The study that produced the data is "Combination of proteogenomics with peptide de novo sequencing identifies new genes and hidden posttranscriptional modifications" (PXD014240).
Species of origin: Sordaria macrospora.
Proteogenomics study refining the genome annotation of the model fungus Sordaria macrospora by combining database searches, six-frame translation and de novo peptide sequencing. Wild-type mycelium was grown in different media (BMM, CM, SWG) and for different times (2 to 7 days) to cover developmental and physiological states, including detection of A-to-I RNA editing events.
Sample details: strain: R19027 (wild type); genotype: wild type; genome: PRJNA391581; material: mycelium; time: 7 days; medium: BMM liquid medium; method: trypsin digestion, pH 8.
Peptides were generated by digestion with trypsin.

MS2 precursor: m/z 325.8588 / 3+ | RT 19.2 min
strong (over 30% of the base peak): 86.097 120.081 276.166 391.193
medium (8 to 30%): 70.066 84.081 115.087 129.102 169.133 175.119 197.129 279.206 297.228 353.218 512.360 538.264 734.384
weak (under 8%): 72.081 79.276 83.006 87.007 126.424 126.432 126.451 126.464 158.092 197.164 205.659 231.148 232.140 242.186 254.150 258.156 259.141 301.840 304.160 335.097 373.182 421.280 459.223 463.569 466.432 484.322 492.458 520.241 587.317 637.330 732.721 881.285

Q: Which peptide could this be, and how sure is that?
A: LKPVFDTR (prob. 99%)

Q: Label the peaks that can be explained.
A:
m/z 70.07: immonium P
m/z 72.08: immonium V
m/z 84.08: immonium K-NH3
m/z 86.10: immonium L/I
m/z 120.08: immonium F
m/z 158.09: y(1)-NH3
m/z 169.13: PV-CO internal
m/z 175.12: y(1)
m/z 197.13: PV internal
m/z 242.19: b(2)
m/z 258.16: y(2)-H2O
m/z 259.14: y(2)-NH3
m/z 276.17: y(2)
m/z 373.18: y(3)-H2O
m/z 391.19: y(3)
m/z 421.28: b(4)-NH3
m/z 459.22: PVFD internal
m/z 538.26: y(4)
m/z 637.33: y(5)
m/z 734.38: y(6)

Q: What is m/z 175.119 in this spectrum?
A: m/z 175.119 = y(1); the last residue (R), charge 1+.